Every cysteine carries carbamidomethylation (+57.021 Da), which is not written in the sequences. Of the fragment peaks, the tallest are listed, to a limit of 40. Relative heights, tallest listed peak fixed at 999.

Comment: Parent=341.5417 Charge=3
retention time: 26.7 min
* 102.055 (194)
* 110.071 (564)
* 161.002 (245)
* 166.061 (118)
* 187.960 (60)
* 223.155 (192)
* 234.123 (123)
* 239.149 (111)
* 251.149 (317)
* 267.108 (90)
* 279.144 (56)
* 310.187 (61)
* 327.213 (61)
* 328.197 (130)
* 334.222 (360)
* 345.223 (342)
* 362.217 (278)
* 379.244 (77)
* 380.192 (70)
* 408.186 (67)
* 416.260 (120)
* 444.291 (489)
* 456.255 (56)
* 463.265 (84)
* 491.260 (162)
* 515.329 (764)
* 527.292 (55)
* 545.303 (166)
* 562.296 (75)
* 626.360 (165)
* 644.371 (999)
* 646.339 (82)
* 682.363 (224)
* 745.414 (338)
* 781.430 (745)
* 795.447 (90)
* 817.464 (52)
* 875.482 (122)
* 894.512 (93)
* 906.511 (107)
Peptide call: KLHEAVRAV (confident, 98%)
Modified residues: none
Intensity explained: 70%
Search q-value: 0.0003
Protein: Cullin-4A (CUL4A, Q13619)
Location: 65-73
Precursor neutral mass: 1021.603 Da
Order not fixed by the main ion series: R7-V9
Peak assignments:
* 102.055 (194) (imm E)
* 110.071 (564) (imm H)
* 161.002 (245) (?)
* 166.061 (118) (?)
* 187.960 (60) (?)
* 223.155 (192) (internal LH-CO)
* 234.123 (123) (?)
* 239.149 (111) (?)
* 251.149 (317) (internal LH)
* 267.108 (90) (internal HE)
* 279.144 (56) (?)
* 310.187 (61) (?)
* 327.213 (61) (y3-H2O)
* 328.197 (130) (y3-NH3)
* 334.222 (360) (?)
* 345.223 (342) (y3)
* 362.217 (278) (b3-NH3)
* 379.244 (77) (b3)
* 380.192 (70) (internal LHE)
* 408.186 (67) (?)
* 416.260 (120) (?)
* 444.291 (489) (y4)
* 456.255 (56) (internal EAVR)
* 463.265 (84) (?)
* 491.260 (162) (b4-NH3)
* 515.329 (764) (y5)
* 527.292 (55) (?)
* 545.303 (166) (?)
* 562.296 (75) (b5-NH3)
* 626.360 (165) (y6-H2O)
* 644.371 (999) (y6)
* 646.339 (82) (?)
* 682.363 (224) (?)
* 745.414 (338) (?)
* 781.430 (745) (y7)
* 795.447 (90) (?)
* 817.464 (52) (b7-NH3)
* 875.482 (122) (?)
* 894.512 (93) (y8)
* 906.511 (107) (?)

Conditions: Sample details: organism: Homo sapiens infected with Mycobacterium bovis BCG; strain: THP-1; material: macrophage-like cells (PMA-differentiated); treatment: infection with BCG-GFP; extract: HLA class I-bound peptides (W6/32 immunoprecipitation); fraction: pooled odd HPLC fractions. Peptides analyzed as is, no protease digest. MS used: Orbitrap Fusion Lumos.